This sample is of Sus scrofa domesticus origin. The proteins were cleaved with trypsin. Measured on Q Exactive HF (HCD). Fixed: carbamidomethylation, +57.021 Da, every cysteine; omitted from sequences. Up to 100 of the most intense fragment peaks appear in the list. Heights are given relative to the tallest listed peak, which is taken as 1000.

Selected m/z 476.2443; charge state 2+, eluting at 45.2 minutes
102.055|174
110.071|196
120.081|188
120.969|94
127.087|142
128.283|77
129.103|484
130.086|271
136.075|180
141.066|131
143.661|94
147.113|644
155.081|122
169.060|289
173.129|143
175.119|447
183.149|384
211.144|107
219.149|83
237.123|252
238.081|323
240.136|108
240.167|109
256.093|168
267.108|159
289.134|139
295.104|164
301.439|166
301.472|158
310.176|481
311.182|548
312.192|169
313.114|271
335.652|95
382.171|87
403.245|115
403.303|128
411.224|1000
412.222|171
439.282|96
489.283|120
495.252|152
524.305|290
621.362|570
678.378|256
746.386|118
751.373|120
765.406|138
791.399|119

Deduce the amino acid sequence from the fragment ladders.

Precursor at m/z 476.2443 and 2+, hence neutral mass 950.474 Da.

y ions in order from the C-terminus, measured from water plus a proton (19.018):
y1 147.113: +128.095 = K
y2 310.176: +163.063 = Y
y3 411.224: +101.048 = T
y4 524.305: +113.081 = L/I
y5 621.362: +97.057 = P
y6 678.378: +57.016 = G
y7 765.406: +87.028 = S
Last y -> MH+ (whole peptide): 186.08 = a mass that would fit W, or A + D, or E + G

Reading, N- to C-terminus: (186.08 Da)SGPLTYK (unresolved stretches are given as masses). L stands for leucine or isoleucine, which have the same mass.

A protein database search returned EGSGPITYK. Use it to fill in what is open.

186.08 = EG (calculated 186.064)
Whole peptide: calculated 950.471 Da, measured 950.474.

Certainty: 99%
Annotated peaks: a1 at 102.055, GP-CO internal at 127.087, y1-H2O at 129.103, y1-NH3 at 130.086, Imm-Y at 136.075, y1 at 147.113, GP internal at 155.081, b2-H2O at 169.060, PI-CO internal at 183.149, PI internal at 211.144, b3-H2O at 256.093, y2 at 310.176, y5^2 at 311.182, PIT internal at 312.192, b4-H2O at 313.114, y3 at 411.224, y4 at 524.305, y5 at 621.362, y6 at 678.378, y7 at 765.406